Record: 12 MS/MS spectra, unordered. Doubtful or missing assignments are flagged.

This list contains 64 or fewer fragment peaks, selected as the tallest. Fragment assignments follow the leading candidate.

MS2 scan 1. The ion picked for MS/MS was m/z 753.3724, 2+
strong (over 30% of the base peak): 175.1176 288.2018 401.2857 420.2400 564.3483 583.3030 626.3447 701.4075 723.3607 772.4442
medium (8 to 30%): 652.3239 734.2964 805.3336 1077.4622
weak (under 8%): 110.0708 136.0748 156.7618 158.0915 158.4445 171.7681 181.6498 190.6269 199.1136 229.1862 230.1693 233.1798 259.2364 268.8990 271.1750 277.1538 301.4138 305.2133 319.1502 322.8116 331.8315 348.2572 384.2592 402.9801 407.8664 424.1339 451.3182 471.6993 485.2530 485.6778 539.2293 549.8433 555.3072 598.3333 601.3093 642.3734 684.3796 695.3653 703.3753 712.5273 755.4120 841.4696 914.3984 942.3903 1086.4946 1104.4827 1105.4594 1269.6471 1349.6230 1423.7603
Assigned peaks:
y1 +R: 175.1176
y2 +I: 288.2018
y3 +L: 401.2857
y4 +Y: 564.3483
y5 +H: 701.4075
y6 +A: 772.4442
y8 +YC[+47.9847]: 1086.4946
b1 +[+304.2071]-D: 420.2400
b2 +Y: 583.3030
b3 +C[+47.9847]: 734.2964
b4 +A: 805.3336
b5 +H: 942.3903
b5++: 471.6993
b6 +Y: 1105.4594
y1-NH3: 158.0915
y2-NH3: 271.1750
y3-NH3: 384.2592
y5-NH3: 684.3796
y6-NH3: 755.4120
a2: 555.3072
a5: 914.3984
a6: 1077.4622
internal-YL: 277.1538
immonium H: 110.0708
immonium Y: 136.0748
whole tag: 305.2133
Peptide: [+304.2071]-DYC[+47.9847]AHYLIR
ID confidence: 0.40

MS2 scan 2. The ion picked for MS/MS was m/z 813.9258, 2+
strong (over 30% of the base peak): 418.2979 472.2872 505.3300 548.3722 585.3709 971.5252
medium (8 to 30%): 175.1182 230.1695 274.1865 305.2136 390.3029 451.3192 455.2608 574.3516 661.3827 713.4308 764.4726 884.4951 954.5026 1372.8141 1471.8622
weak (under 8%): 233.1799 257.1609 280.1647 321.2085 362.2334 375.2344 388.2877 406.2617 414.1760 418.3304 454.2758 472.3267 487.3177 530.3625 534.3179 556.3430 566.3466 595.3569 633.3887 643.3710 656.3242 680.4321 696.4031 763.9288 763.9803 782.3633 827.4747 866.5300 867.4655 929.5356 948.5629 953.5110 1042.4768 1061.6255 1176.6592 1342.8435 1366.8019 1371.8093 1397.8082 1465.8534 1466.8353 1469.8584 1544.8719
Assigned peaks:
y1 +R: 175.1182
y2 +V: 274.1865
y3 +T: 375.2344
y4 +P: 472.2872
y5 +L: 585.3709
y6 +Q: 713.4308
y7 +N: 827.4747
y8 +G: 884.4951
y9 +S: 971.5252
b1 +[+304.2071]-I: 418.2979
b2 +S: 505.3300
b3 +C[+47.9847]: 656.3242
b7: 1042.4768
y2-NH3: 257.1609
y4-H2O: 454.2758
y4-NH3: 455.2608
y6-NH3: 696.4031
y8-NH3: 867.4655
y9-H2O: 953.5110
y9-NH3: 954.5026
b2-H2O: 487.3177
b5-H2O: 782.3633
a1: 390.3029
whole tag: 305.2136
Peptide: [+304.2071]-ISC[+47.9847]SGNQLPTVR
ID confidence: 0.40

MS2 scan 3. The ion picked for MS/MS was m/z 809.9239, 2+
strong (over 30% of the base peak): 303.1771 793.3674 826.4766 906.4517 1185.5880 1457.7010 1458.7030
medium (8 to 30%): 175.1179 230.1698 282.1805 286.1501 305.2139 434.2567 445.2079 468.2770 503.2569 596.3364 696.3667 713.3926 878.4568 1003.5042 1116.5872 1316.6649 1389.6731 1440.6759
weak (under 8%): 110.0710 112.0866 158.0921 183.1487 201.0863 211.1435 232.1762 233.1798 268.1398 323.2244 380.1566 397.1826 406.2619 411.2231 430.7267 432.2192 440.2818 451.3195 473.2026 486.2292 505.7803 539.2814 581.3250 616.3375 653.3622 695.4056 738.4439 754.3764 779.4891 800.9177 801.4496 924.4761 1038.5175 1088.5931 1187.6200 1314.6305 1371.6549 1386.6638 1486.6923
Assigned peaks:
y1 +R: 175.1179
y2 +Q: 303.1771
y3 +E: 432.2192
y4 +A: 503.2569
y5 +L: 616.3375
y6 +P: 713.3926
y7 +L: 826.4766
y9 +D(-h2o)D: 1038.5175
y10 +F: 1185.5880
b1 +(tmtpro)-E: 434.2567
b2 +F: 581.3250
b4 +D(-h2o)D: 793.3674
b5 +L: 906.4517
b6 +P: 1003.5042
b7 +L: 1116.5872
b8 +A: 1187.6200
b9 +E: 1316.6649
y1-NH3: 158.0921
y2-NH3: 286.1501
y4-NH3: 486.2292
y6-NH3: 696.3667
y8-NH3: 924.4761
a1: 406.2619
a5: 878.4568
a7: 1088.5931
precursor-H2O++: 800.9177
internal-LP-CO: 183.1487
internal-AE: 201.0863
internal-LP: 211.1435
internal-PLA: 282.1805
internal-PLAE: 411.2231
internal-FD(-h2o)DL: 473.2026
internal-PLAEQ: 539.2814
immonium R-NH3: 112.0866
whole tag: 305.2139
Peptide: (tmtpro)-EFD(-h2o)DLPLAEQR
ID confidence: 0.80
Competing matches: (tmtpro)-EFDD(-h2o)LPLAEQR (0.10)
Localization is not certain.

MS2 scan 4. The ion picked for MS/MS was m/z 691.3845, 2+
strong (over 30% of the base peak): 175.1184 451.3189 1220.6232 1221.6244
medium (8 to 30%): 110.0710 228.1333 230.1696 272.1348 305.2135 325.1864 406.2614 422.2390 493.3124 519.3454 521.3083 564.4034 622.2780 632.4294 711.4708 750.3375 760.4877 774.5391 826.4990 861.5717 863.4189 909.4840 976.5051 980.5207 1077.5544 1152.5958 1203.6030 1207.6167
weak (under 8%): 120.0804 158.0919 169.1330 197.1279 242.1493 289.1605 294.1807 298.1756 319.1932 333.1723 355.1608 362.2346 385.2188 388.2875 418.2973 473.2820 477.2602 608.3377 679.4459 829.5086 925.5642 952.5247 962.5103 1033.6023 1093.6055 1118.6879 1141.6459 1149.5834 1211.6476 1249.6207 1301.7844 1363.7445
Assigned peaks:
y1 +R: 175.1184
y2 +N: 289.1605
y4 +AL: 473.2820
y5 +C[+45.9877]: 622.2780
y6 +Q: 750.3375
y7 +L: 863.4189
y8 +I: 976.5051
b1 +[+304.2071]-T: 406.2614
b2 +I: 519.3454
b3 +L: 632.4294
b4 +Q: 760.4877
b5 +C[+45.9877]: 909.4840
b6 +A: 980.5207
b7 +L: 1093.6055
y1-NH3: 158.0919
y2-NH3: 272.1348
y3-NH3: 385.2188
b6-H2O: 962.5103
a6: 952.5247
whole tag: 305.2135
Peptide: [+304.2071]-TILQC[+45.9877]ALNR
ID confidence: 0.90

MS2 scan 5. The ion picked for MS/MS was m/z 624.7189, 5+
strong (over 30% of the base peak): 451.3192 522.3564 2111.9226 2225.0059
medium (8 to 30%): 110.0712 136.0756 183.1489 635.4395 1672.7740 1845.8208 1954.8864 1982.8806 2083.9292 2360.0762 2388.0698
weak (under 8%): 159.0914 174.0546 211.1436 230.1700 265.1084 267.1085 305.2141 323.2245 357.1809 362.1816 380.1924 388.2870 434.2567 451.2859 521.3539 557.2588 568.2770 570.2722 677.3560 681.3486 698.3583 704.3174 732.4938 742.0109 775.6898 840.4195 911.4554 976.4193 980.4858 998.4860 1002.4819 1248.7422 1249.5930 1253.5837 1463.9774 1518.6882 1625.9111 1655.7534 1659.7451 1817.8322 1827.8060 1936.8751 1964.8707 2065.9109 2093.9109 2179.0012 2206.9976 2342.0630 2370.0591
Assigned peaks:
y1 +K(tmtpro): 451.3192
y2 +A: 522.3564
y3 +I: 635.4395
y4 +P: 732.4938
b1 +(tmtpro)-E: 434.2567
b3 +WG: 677.3560
b4 +Y: 840.4195
b5 +A: 911.4554
b6 +S: 998.4860
b7++ +H: 568.2770
b8 +N: 1249.5930
b11 +GPD: 1518.6882
b12 +H: 1655.7534
b13 +W(kyn): 1845.8208
b14 +H: 1982.8806
b15 +E: 2111.9226
b16 +L: 2225.0059
b17 +Y: 2388.0698
b6-H2O: 980.4858
b13-H2O: 1827.8060
b14-H2O: 1964.8707
b15-H2O: 2093.9109
b16-H2O: 2206.9976
b17-H2O: 2370.0591
a13: 1817.8322
a14: 1954.8864
a15: 2083.9292
a17: 2360.0762
internal-PI-CO: 183.1489
internal-PI: 211.1436
internal-HE: 267.1085
internal-HEL-H2O: 362.1816
internal-HEL: 380.1924
immonium H: 110.0712
immonium Y: 136.0756
immonium W: 159.0914
whole tag: 305.2141
Peptide: (tmtpro)-EWGYASHNGPDHW(kyn)HELYPIAK(tmtpro)
ID confidence: 0.85
Cleavages seen: 17 of 20

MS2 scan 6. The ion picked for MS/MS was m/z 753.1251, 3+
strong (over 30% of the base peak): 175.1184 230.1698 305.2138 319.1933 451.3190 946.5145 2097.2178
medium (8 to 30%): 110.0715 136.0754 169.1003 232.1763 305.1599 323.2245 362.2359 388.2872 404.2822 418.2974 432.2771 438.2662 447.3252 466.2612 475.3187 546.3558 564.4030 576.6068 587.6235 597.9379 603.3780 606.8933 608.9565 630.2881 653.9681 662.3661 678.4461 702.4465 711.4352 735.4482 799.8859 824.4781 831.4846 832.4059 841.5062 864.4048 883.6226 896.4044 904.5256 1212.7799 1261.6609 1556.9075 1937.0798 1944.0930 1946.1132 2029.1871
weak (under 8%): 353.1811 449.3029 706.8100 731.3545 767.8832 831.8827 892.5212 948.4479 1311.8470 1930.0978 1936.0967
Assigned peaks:
y1 +K(tmtpro): 451.3190
y2 +K(tmtpro): 883.6226
y5 +SEL: 1212.7799
y5++: 606.8933
y6 +V: 1311.8470
b1 +(tmtpro)-G: 362.2359
b2 +L: 475.3187
b3 +A: 546.3558
b4 +G: 603.3780
b5 +V: 702.4465
b6 +E: 831.4846
b7 +N(deam): 946.5145
b10 +VSE: 1261.6609
a2: 447.3252
whole tag: 305.2138
Peptide: (tmtpro)-GLAGVEN(deam)VSELK(tmtpro)K(tmtpro)
ID confidence: 0.99
Cleavages seen: 11 of 12

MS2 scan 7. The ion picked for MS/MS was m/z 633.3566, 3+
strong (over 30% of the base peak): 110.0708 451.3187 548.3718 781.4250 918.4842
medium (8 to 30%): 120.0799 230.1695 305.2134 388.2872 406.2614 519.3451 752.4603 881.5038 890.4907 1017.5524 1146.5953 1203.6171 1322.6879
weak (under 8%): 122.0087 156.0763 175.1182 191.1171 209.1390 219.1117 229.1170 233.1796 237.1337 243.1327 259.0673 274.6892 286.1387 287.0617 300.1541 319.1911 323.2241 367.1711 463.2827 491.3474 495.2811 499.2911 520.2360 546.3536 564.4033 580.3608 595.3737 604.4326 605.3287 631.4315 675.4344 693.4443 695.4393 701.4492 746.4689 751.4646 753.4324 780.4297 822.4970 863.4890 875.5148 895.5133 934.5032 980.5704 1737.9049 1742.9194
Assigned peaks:
y1 +K[+304.2071]: 451.3187
y2 +P: 548.3718
y2++: 274.6892
y3 +F: 695.4393
y4 +G: 752.4603
y5 +E: 881.5038
y6 +V: 980.5704
b1 +[+304.2071]-T: 406.2614
b2 +I: 519.3451
b4 +IC[+45.9877]: 781.4250
b5 +H: 918.4842
b6 +V: 1017.5524
b7 +E: 1146.5953
b8 +G: 1203.6171
y5-H2O: 863.4890
a2: 491.3474
a3: 604.4326
a4: 753.4324
a5: 890.4907
internal-HV-CO: 209.1390
internal-VE: 229.1170
internal-HV: 237.1337
internal-C[+45.9877]H-CO: 259.0673
internal-VEG: 286.1387
internal-C[+45.9877]H: 287.0617
immonium H: 110.0708
immonium F: 120.0799
whole tag: 305.2134
Peptide: [+304.2071]-TIIC[+45.9877]HVEGFPK[+304.2071]
ID confidence: 0.90

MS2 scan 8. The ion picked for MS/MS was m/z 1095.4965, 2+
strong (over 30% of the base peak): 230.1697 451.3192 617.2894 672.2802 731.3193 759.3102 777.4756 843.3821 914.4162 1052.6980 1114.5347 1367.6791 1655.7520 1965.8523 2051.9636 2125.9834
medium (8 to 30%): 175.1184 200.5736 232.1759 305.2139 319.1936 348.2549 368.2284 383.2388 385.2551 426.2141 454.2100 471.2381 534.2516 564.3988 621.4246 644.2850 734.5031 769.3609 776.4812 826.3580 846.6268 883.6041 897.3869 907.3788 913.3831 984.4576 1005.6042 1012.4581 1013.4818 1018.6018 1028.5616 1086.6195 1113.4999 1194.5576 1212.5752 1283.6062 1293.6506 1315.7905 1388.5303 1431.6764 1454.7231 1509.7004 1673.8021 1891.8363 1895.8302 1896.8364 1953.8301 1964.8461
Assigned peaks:
y1 +R: 175.1184
y3 +PI: 385.2551
y4 +C[+45.9877]: 534.2516
y7 +PEM[+15.9949]: 907.3788
y13: 1431.6764
b1 +[+304.2071]-C[+45.9877]: 454.2100
b2 +W[+31.9898]: 672.2802
b3 +S: 759.3102
b5 +PG: 913.3831
b6 +V: 1012.4581
b7 +T: 1113.4999
b8 +V: 1212.5752
b9 +A: 1283.6062
b11 +PE: 1509.7004
y3-NH3: 368.2284
y5-CH4SO: 617.2894
y7-CH4SO: 843.3821
y8-CH4SO: 914.4162
y9-CH4SO: 1013.4818
y10-CH4SO: 1114.5347
y13-CH4SO: 1367.6791
b8-H2O: 1194.5576
a1: 426.2141
a2: 644.2850
a3: 731.3193
a6: 984.4576
whole tag: 305.2139
Peptide: [+304.2071]-C[+45.9877]W[+31.9898]SPGVTVAPEM[+15.9949]C[+45.9877]PIR
ID confidence: 0.40

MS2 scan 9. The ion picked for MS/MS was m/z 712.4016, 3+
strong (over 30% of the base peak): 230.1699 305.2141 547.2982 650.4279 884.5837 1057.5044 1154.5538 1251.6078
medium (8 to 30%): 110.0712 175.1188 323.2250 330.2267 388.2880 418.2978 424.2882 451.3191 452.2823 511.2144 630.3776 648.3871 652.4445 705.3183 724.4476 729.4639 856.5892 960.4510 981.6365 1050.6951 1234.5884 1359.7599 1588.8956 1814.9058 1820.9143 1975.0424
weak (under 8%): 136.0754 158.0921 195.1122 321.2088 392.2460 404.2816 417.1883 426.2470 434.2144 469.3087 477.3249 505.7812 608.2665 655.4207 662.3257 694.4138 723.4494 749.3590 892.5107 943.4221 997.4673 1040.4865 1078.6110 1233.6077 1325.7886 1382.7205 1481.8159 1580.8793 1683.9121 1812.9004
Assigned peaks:
y1 +R: 175.1188
y3 +GW(ox): 434.2144
y4 +I: 547.2982
y5 +D: 662.3257
y6 +S: 749.3590
y8 +PN: 960.4510
y9 +P: 1057.5044
y10 +P: 1154.5538
y11 +P: 1251.6078
y12 +K(tmtpro): 1683.9121
b1 +(tmtpro)-F: 452.2823
b2 +K(tmtpro): 884.5837
b3 +P: 981.6365
b9: 1588.8956
y1-NH3: 158.0921
y3-NH3: 417.1883
y8-NH3: 943.4221
y9-NH3: 1040.4865
y11-H2O: 1233.6077
y11-NH3: 1234.5884
a1: 424.2882
a2: 856.5892
internal-PP: 195.1122
internal-PPNSD: 511.2144
internal-PPPNSD: 608.2665
whole tag: 305.2141
Peptide: (tmtpro)-FK(tmtpro)PPPPNSDIGW(ox)R
ID confidence: 0.75

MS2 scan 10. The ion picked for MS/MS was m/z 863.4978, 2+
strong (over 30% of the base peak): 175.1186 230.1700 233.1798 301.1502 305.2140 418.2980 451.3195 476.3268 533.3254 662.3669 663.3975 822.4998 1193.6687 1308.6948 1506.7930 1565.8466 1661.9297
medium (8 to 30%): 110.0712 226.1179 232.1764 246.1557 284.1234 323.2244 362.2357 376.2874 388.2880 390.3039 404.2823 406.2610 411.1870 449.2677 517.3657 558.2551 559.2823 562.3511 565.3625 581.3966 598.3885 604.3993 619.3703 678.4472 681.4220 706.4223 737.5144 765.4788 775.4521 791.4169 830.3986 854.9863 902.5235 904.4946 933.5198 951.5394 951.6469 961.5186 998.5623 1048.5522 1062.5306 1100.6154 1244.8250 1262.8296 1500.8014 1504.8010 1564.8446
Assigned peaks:
y1 +K(tmtpro): 451.3195
y2 +N: 565.3625
y3 +L: 678.4472
y4 +S: 765.4788
y5 +G: 822.4998
y6 +E: 951.5394
y8 +EI: 1193.6687
y9 +N(deam): 1308.6948
b1 +(tmtpro)-L: 418.2980
b2 +N(deam): 533.3254
b3 +E: 662.3669
b4 +I: 775.4521
b5 +E: 904.4946
b6 +G: 961.5186
b7 +S: 1048.5522
a1: 390.3039
a6: 933.5198
precursor-NH3++: 854.9863
whole tag: 305.2140
Peptide: (tmtpro)-LN(deam)EIEGSLNK(tmtpro)
ID confidence: 0.99
Cleavages seen: 9 of 9

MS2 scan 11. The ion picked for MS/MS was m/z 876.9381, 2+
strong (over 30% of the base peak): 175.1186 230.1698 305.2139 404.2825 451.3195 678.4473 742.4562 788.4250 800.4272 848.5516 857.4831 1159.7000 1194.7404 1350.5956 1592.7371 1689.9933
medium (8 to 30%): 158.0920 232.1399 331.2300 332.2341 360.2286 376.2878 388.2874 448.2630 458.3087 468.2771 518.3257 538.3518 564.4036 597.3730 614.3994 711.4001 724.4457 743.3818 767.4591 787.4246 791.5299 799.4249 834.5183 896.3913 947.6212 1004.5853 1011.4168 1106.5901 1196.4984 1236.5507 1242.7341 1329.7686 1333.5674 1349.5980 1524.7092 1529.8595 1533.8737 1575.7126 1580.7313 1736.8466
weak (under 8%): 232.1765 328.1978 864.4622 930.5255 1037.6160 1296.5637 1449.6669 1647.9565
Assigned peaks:
y1 +R: 175.1186
y2 +G: 232.1399
y4 +LL: 458.3087
y6 +GV: 614.3994
y7 +Q: 742.4562
y8 +D: 857.4831
y12: 1349.5980
b1 +[+304.2071]-V: 404.2825
b2 +N: 518.3257
b5 +C[+45.9877]ND: 896.3913
b6 +D: 1011.4168
b8 +QG: 1196.4984
y1-NH3: 158.0920
y3-NH3: 328.1978
y6-NH3: 597.3730
a1: 376.2878
whole tag: 305.2139
Peptide: [+304.2071]-VNC[+45.9877]NDDQGVLLGR
ID confidence: 0.90

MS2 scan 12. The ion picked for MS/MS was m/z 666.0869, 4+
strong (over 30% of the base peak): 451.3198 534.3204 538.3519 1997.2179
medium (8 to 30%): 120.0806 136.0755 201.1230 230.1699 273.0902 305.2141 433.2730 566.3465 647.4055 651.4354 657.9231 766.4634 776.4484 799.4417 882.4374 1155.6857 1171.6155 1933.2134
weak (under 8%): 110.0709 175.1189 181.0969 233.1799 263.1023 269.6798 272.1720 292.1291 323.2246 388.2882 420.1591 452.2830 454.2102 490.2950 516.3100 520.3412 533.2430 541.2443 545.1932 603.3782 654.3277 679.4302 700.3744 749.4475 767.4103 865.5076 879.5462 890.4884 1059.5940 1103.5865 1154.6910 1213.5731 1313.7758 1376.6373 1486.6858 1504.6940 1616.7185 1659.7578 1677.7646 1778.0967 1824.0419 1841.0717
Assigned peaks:
y1 +K(tmtpro): 451.3198
y2 +S: 538.3519
y2++: 269.6798
y3 +I: 651.4354
y4 +D: 766.4634
b1 +(tmtpro)-Q: 433.2730
b2 +T: 534.3204
b3 +I: 647.4055
b4 +E: 776.4484
b5 +N: 890.4884
b12: 1677.7646
y2-H2O: 520.3412
b2-H2O: 516.3100
b12-H2O: 1659.7578
internal-IS: 201.1230
internal-FD: 263.1023
internal-YQ: 292.1291
immonium F: 120.0806
immonium Y: 136.0755
whole tag: 305.2141
Peptide: (tmtpro)-QTIENSQGAYQEAFDISK(tmtpro) + an aluminium ion in place of three protons (+23.958 Da) (site open)
ID confidence: 0.90

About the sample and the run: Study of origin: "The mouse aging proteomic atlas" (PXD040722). Origin (species): Mus musculus. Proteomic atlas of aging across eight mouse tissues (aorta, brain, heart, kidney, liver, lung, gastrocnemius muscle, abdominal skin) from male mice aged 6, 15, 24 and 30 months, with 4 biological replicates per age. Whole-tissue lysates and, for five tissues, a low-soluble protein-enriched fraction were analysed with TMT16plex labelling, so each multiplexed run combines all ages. Digested with trypsin. Analysis was carried out on Orbitrap Fusion Lumos.